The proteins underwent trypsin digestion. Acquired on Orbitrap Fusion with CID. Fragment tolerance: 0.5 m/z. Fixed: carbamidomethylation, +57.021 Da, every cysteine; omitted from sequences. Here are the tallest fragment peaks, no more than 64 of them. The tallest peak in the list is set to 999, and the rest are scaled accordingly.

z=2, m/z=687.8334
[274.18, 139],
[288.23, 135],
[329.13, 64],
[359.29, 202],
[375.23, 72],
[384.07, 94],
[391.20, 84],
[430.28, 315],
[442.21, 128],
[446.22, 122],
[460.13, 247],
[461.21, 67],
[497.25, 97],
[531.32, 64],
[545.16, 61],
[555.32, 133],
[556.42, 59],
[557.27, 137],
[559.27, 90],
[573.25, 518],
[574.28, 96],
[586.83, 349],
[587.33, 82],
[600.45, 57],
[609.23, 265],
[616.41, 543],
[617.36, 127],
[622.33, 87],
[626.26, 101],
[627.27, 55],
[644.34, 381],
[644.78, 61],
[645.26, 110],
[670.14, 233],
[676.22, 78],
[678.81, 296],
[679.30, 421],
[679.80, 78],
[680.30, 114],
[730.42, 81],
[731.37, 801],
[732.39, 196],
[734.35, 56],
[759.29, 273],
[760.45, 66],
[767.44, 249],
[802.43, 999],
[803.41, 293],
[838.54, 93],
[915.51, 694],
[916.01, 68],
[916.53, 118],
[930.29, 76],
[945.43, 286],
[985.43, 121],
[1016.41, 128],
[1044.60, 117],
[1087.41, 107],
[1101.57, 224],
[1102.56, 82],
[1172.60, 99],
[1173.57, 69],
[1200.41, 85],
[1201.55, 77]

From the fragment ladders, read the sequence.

Precursor at m/z 687.8334 and 2+, hence neutral mass 1373.652 Da.

Reading the y ions from the C-terminus, with water plus a proton (19.018) as the start:
y2 288.23: +269.21 = a gap that could be L/I + R
y3 359.29: +71.06 = A
y4 430.28: +70.99 = A
y5 559.27: +128.99 = E
y6 616.41: +57.14 = G
y7 731.37: +114.96 = D
y8 802.43: +71.06 = A
y9 915.51: +113.08 = L/I
y10 1044.60: +129.09 = E
y11 1101.57: +56.97 = G
y12 1172.60: +71.03 = A
Remainder from the last y ion to MH+: 202.06 = a gap that could be A + M, or D + S, or T + T

b ladder from the N-terminus, baseline proton = 1.007:
b? 274.18: +273.17 = a gap that could be C(+57.02) + L/I, or S + W
b? 460.13: +185.95 = a gap that could be W, or A + D, or E + G, or S + V
b? 573.25: +113.12 = L/I
b? 644.34: +71.09 = A
b? 759.29: +114.95 = D
b? 945.43: +186.14 = a gap that could be W, or A + D, or E + G, or S + V
b? 1016.41: +70.98 = A
b? 1087.41: +71.00 = A
Gap between the last b ion and the whole peptide (MH+, less water): 269.24 = a gap that could be L/I + R

Result: {202.06}AGELADGEAA{269.21}, incomplete where a mass is shown. L = Leu or Ile.

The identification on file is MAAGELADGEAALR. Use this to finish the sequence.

202.06: MA, 202.078 by calculation
269.21: LR, 269.185 by calculation
Total: 1373.661 Da calculated, 1373.652 Da from the precursor.

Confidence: almost certain, 99%
Marked peaks: y8 802.43 | y7 731.37 | y9 915.51 | y6 616.41 | b6 573.25 | b7 644.34 | y12^2+ 586.83 | y4 430.28 | precursor-H2O^2+ 678.81 | y8 isotope 803.41 | b10 945.43 | b8 759.29 | b5 460.13 | y11 1101.57 | y3 359.29 | y7 isotope 732.39 | b3 274.18 | y2 288.23 | b6-H2O 555.32 | b11 1016.41 | b5-H2O 442.21 | y6 isotope 617.36 | y10 1044.60 | b12 1087.41 | b7-H2O 626.26 | y12 1172.60 | b6 isotope 574.28 | y5 559.27 | y13^2+ 622.33 | y11 isotope 1102.56 | y12 isotope 1173.57 | b5 isotope 461.21 | b8 isotope 760.45 | a6 545.16 | b6-H2O isotope 556.42 | b7-H2O isotope 627.27